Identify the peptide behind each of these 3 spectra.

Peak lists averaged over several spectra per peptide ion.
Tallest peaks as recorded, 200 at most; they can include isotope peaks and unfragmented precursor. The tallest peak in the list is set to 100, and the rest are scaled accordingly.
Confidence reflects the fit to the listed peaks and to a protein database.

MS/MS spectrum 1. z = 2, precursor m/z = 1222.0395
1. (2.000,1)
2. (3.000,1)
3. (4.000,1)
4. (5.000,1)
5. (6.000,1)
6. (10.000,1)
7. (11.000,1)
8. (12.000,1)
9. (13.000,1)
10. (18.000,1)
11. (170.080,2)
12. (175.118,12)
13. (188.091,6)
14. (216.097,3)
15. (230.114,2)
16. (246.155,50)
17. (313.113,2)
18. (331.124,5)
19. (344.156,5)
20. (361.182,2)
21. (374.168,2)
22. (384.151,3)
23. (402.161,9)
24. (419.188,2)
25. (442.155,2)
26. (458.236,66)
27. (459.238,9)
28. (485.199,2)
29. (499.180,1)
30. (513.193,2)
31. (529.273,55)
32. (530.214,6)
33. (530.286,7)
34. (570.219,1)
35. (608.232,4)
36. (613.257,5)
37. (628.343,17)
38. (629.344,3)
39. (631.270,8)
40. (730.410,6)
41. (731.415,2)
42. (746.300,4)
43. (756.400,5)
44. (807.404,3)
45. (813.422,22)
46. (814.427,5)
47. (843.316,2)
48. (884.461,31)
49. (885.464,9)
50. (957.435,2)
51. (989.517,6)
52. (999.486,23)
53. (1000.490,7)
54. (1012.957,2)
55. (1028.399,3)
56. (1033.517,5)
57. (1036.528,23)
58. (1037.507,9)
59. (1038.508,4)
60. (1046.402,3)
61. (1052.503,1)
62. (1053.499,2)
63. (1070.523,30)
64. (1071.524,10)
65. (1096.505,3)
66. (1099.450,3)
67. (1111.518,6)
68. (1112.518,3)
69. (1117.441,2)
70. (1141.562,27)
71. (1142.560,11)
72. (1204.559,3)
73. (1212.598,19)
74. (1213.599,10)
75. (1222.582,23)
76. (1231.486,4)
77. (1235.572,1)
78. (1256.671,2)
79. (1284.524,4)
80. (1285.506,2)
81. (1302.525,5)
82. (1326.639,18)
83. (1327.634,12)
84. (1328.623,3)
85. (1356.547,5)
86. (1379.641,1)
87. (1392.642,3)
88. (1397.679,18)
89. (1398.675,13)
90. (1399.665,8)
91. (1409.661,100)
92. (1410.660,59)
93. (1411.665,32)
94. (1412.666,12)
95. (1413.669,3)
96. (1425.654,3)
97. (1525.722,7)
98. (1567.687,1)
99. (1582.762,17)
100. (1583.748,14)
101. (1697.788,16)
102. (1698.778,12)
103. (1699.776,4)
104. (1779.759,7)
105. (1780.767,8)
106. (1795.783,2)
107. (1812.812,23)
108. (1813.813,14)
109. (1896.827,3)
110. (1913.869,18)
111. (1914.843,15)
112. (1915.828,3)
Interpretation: ADSGAQTN[Deamidated]N[Deamidated]GQANAAADAGQVAPDAR
Conf.: 0.99
Peak identities:
175.118 y1
216.097 int SGA
230.114 int QT
246.155 y2
313.113 b4-H2O
331.124 b4
344.156 y3-NH3
361.182 y3
374.168 a5
384.151 b5-H2O
402.161 b5
458.236 y4
459.238 y4 iso1
513.193 b6-NH3
529.273 y5
613.257 b7-H2O
628.343 y6
629.344 y6 iso1
631.270 b7
746.300 b8
756.400 y7
813.422 y8
814.427 y8 iso1
843.316 b9-H2O
884.461 y9
885.464 y9 iso1
957.435 y20^2
999.486 y10
1000.490 y10 iso1
1012.957 y21-NH3^2
1028.399 b11-H2O
1046.402 b11
1052.503 y11-H2O
1053.499 y11-NH3
1070.523 y11
1071.524 y11 iso1
1117.441 b12
1141.562 y12
1142.560 y12 iso1
1212.598 y13
1213.599 y13 iso1
1231.486 b13
1285.506 b14-NH3
1302.525 b14
1326.639 y14
1327.634 y14 iso1
1328.623 y14 iso2
1397.679 y15
1398.675 y15 iso1
1399.665 y15 iso2
1525.722 y16
1582.762 y17
1583.748 y17 iso1
1697.788 y18
1698.778 y18 iso1
1699.776 y18 iso2
1795.783 y19-NH3
1812.812 y19
1813.813 y19 iso1
1913.869 y20
1914.843 y20 iso1
1915.828 y20 iso2

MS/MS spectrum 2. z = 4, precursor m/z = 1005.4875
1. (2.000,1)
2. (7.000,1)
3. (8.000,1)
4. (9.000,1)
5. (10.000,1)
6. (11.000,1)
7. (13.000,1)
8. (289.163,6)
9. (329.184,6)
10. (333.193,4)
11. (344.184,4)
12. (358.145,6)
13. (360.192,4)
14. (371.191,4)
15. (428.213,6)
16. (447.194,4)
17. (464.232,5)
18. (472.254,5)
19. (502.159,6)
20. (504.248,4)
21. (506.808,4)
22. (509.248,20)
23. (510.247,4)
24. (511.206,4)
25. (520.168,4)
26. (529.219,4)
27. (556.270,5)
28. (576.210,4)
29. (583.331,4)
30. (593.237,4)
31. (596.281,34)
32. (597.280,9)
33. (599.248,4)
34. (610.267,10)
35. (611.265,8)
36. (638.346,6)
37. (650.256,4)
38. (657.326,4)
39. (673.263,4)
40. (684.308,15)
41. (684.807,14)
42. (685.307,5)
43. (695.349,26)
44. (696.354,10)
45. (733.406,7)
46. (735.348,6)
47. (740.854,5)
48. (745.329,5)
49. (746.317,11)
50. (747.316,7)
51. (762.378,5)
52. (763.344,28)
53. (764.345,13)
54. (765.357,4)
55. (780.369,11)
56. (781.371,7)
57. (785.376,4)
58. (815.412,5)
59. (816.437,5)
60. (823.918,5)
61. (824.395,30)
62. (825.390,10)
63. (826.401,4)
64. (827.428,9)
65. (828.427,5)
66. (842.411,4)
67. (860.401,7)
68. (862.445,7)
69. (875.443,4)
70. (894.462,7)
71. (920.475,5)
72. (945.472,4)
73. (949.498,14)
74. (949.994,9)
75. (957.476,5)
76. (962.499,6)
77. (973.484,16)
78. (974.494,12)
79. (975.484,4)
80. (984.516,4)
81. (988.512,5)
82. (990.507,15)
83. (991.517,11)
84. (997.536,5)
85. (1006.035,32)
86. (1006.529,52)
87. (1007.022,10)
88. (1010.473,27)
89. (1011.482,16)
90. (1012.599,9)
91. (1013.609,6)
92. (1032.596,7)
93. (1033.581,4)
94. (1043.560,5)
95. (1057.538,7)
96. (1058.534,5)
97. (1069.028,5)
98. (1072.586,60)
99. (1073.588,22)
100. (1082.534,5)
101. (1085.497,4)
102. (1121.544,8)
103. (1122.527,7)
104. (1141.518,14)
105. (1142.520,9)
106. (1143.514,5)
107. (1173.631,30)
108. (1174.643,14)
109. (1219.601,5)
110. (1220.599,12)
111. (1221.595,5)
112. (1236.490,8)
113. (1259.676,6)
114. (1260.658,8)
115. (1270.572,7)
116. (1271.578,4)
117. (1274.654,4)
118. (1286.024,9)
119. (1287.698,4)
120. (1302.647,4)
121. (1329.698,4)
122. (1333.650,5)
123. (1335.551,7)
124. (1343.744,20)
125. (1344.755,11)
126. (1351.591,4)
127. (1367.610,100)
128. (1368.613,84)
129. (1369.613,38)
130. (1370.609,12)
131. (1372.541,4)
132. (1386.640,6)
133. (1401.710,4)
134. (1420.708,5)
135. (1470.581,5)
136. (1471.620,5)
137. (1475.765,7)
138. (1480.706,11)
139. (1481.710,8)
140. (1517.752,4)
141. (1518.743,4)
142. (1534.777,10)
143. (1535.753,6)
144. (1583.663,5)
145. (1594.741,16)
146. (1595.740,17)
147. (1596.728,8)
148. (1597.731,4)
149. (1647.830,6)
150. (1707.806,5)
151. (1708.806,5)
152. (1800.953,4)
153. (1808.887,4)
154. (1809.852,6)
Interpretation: AFNNYGLPIP[Oxidation]TATGGATQSGYLTLNLPEMWEVSGYNR
Conf.: 0.90
Peak identities:
289.163 y2
329.184 int TLN
358.145 int PEM
509.248 y4
510.247 y4 iso1
576.210 int EMWE
593.237 b5-NH3
596.281 y5
597.280 y5 iso1
610.267 b5
611.265 b5 iso1
650.256 b6-NH3
673.263 int PEMWE
684.308 y11^2
684.807 y11^2 iso1
685.307 y11^2 iso2
695.349 y6
696.354 y6 iso1
740.854 y12^2
763.344 b7-NH3
764.345 b7-NH3 iso1
765.357 b7-NH3 iso2
780.369 b7
781.371 b7 iso1
824.395 y7
825.390 y7 iso1
826.401 y7 iso2
860.401 b8-NH3
973.484 b9-NH3
974.494 b9-NH3 iso1
975.484 b9-NH3 iso2
990.507 b9
991.517 b9 iso1
1010.473 y8
1011.482 y8 iso1
1141.518 y9
1142.520 y9 iso1
1143.514 y9 iso2
1220.599 y21-H2O^2
1270.572 y10
1271.578 y10 iso1
1367.610 y11
1368.613 y11 iso1
1369.613 y11 iso2
1370.609 y11 iso3
1480.706 y12
1481.710 y12 iso1
1594.741 y13
1595.740 y13 iso1
1596.728 y13 iso2
1597.731 y13 iso3
1707.806 y14
1708.806 y14 iso1
1808.887 y15

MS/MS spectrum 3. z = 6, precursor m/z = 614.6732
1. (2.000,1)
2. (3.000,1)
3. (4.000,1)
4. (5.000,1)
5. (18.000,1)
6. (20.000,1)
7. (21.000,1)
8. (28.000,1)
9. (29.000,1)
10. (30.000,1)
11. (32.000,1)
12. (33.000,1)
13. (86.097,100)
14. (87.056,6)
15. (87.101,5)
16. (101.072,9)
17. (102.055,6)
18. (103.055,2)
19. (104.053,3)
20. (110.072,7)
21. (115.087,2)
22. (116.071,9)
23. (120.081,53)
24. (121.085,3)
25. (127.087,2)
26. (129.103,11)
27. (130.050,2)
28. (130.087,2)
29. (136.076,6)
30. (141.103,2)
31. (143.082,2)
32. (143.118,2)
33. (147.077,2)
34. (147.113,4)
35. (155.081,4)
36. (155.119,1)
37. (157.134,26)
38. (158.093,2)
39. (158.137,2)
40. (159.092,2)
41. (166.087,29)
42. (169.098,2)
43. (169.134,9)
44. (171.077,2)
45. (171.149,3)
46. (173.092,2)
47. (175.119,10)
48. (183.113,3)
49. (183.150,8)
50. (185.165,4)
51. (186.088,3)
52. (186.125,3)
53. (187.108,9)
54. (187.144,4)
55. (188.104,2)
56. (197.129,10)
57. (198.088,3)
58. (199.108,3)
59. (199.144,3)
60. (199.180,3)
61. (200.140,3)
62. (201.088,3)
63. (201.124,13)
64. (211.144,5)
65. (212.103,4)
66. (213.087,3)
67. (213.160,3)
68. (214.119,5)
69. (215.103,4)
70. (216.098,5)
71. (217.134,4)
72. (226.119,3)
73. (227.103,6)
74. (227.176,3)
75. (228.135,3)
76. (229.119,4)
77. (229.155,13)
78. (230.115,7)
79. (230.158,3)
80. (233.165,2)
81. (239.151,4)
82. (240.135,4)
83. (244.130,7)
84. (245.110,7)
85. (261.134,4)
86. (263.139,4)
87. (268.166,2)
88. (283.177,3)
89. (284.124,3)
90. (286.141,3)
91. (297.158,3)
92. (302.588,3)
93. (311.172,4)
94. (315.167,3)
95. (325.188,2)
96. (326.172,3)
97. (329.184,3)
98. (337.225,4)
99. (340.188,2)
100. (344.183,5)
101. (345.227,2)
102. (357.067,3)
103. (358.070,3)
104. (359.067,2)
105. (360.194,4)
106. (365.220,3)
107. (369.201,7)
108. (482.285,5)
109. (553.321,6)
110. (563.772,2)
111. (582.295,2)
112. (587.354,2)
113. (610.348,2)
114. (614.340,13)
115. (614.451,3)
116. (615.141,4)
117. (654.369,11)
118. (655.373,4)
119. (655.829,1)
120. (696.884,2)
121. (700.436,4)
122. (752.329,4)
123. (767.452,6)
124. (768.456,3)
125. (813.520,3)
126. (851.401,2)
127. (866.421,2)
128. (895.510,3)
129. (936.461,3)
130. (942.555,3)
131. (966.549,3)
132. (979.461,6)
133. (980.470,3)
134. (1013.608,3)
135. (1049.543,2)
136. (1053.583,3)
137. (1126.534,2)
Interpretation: ALGAGAAHSEALNFIVNTILAQKPELSAQLTAIGHR
Conf.: 0.90
Peak identities:
86.097 immonium L/I
87.056 immonium N
87.101 immonium L/I iso1
101.072 immonium Q
102.055 immonium E
110.072 immonium H
120.081 immonium F
121.085 immonium F iso1
157.134 a2
158.093 y1-NH3
158.137 a2 iso1
175.119 y1
186.088 int GAG
297.158 int VNT-H2O
311.172 int NTI-H2O
315.167 int VNT
329.184 int NTI
340.188 int PEL
369.201 y3
482.285 y4
553.321 y5
582.295 b13^2
654.369 y6
655.373 y6 iso1
655.829 b14^2
696.884 y13^2
767.452 y7
768.456 y7 iso1
895.510 y8
936.461 b11
966.549 y9
1049.543 b12
1053.583 y10

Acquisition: Organism: Escherichia coli. Fragmentation type: HCD.